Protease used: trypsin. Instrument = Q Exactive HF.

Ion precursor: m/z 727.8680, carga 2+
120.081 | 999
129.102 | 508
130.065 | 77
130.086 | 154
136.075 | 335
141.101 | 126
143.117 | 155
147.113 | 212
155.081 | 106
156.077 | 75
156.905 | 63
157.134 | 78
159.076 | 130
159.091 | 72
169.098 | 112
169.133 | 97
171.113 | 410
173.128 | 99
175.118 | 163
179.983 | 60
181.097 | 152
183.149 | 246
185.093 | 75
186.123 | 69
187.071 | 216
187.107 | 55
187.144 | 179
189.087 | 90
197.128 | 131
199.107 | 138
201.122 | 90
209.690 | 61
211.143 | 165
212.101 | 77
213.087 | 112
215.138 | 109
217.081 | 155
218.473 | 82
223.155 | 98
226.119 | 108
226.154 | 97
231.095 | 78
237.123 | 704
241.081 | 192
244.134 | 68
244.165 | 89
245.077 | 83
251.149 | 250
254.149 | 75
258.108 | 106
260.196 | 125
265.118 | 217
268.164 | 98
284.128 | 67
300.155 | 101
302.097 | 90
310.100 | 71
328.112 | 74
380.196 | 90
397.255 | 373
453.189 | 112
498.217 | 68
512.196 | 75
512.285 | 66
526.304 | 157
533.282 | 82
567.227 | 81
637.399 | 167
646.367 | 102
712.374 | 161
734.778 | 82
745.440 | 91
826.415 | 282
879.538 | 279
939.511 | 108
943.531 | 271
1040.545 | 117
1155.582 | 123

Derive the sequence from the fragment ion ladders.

The 2+ precursor ion, m/z 727.8680, has neutral mass 1453.721 Da.

Reading from the C-terminal end, the y series starts at water plus a proton (19.018):
y1 147.113: +128.095 = K
y2 260.196: +113.083 = L/I
y3 397.255: +137.059 = H
y4 526.304: +129.049 = E
y5 712.374: +186.070 = W
y6 826.415: +114.041 = N
y7 939.511: +113.096 = L/I
y8 1040.545: +101.034 = T
y9 1155.582: +115.037 = D
Subtract the last y ion from the whole peptide (MH+): 299.15 = a gap consistent with L/I + W

b-ion series, N-terminus onward, starting at 1.007 (a proton):
b2 171.113: +170.106 = a gap consistent with A + V, or G + L/I
b3 300.155: +129.042 = E

Sequence with mass gaps: [170.106]EDTLNWEHLK. Leu and Ile weigh the same, so both are written L.

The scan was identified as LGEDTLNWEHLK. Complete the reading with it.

The gap of 170.106 is LG, calculated 170.106.
The whole peptide comes to 1453.720 Da, against 1453.721 measured.

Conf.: 99%
Matched peaks: 129.102 -> y1-18, 130.086 -> y1-17, 143.117 -> a2, 147.113 -> y1, 159.091 -> imm. W, 171.113 -> b2, 260.196 -> y2, 300.155 -> b3, 302.097 -> GED internal, 397.255 -> y3, 453.189 -> WEH internal, 498.217 -> b5-18, 526.304 -> y4, 567.227 -> NWEH internal, 712.374 -> y5, 826.415 -> y6, 939.511 -> y7, 1040.545 -> y8, 1155.582 -> y9